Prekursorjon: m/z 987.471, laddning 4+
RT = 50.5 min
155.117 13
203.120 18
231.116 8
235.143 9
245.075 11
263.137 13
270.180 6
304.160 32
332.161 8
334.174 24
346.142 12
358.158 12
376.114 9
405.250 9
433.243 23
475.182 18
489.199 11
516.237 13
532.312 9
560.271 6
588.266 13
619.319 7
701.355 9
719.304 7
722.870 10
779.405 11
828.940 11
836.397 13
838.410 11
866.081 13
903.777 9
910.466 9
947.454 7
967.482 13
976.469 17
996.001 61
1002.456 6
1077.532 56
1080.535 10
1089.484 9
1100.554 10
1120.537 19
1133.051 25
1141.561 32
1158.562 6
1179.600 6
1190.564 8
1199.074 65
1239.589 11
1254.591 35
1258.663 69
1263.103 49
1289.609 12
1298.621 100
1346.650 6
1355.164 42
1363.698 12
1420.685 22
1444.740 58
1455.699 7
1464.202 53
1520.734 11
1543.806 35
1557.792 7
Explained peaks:
203.120	a2
231.116	b2
235.143	int(YV-CO)
245.075	int(DE)
263.137	int(YV)
304.160	y2
332.161	int(IMS)
346.142	b3
358.158	int(DEI)
376.114	int(MDE)
475.182	b4
489.199	int(MDEI)
516.237	y4
560.271	a5
588.266	b5
701.355	y6
719.304	b6
722.870	y12²⁺
779.405	y13²⁺
828.940	y14²⁺
838.410	y7
866.081	y22³⁺
903.777	y23³⁺
910.466	y15²⁺
947.454	y24³⁺
967.482	y16²⁺
976.469	y25³⁺
996.001	y17²⁺
1002.456	b9-H2O
1077.532	y18²⁺
1080.535	y9
1089.484	b10-H2O
1120.537	y29³⁺
1133.051	y19-NH3²⁺
1141.561	y19²⁺
1179.600	y10
1190.564	y20-NH3²⁺
1199.074	y20²⁺
1239.589	y32³⁺
1254.591	y21-NH3²⁺
1263.103	y21²⁺
1289.609	y22-H2O²⁺
1298.621	y22²⁺
1346.650	y23-NH3²⁺
1355.164	y23²⁺
1420.685	y24²⁺
1455.699	y25-NH3²⁺
1464.202	y25²⁺
1520.734	y26²⁺
1557.792	y13
Candidates:
1. VMDEIMSTISMLAQDQYGNYVIQHVLEHGKPDER: 99%
Chemical formula: C170H268N46O56S3; Share of listed intensity explained: 77%; Cleavages seen: 26 of 33; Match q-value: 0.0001; Precursor neutral mass: 3945.855 Da; Stretches of unproven order: V1-M2, S7-T8, Q23-H24, L26-E27, G29-K30, P31-D32, E33-R34

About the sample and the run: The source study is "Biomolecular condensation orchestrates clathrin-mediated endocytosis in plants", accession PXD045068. The material is from Arabidopsis thaliana. Cleavage enzyme: trypsin. Data acquired on Q Exactive.